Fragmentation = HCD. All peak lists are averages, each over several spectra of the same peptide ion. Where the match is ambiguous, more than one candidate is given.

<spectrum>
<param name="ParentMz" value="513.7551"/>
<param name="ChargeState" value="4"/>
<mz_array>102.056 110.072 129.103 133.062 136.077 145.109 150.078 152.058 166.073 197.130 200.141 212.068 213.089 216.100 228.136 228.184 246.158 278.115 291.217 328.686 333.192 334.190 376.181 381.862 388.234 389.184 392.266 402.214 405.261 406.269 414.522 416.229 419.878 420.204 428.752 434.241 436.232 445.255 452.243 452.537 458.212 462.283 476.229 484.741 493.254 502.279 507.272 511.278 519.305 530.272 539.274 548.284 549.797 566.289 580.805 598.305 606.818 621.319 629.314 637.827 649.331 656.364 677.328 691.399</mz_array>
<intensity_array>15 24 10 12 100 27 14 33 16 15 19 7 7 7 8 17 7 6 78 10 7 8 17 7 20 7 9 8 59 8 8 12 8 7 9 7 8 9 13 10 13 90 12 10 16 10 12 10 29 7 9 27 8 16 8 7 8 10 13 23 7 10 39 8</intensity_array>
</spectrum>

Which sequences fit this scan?
(itraq4)-STTNEYNINTNHNNK(itraq4) (very high)

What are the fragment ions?
136.08 immonium Y
291.22 y1
405.26 y2
677.33 b5
519.31 y3
145.11 whole tag
548.28 b4
110.07 immonium H
388.23 y2-NH3
200.14 int NI-CO
493.25 y7²⁺
102.06 immonium E
416.23 b3-H2O
484.74 y7-NH3²⁺
328.69 y4²⁺
502.28 y3-NH3
656.36 y4
436.23 y6²⁺
406.27 y2 isotope
606.82 y9²⁺
228.14 int NI
549.80 y8²⁺
216.10 int TN
434.24 b3
649.33 a5
598.31 y9-NH3²⁺
333.19 b2
530.27 b4-H2O
278.12 int YN

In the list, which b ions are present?
b2, b3, b4 and b5.

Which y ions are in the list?
y1, y2, y3, y4, y6, y7, y8 and y9.

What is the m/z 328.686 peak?
m/z 328.686 corresponds to y4²⁺, i.e. the last 4 residues (HNNK), charge 2+.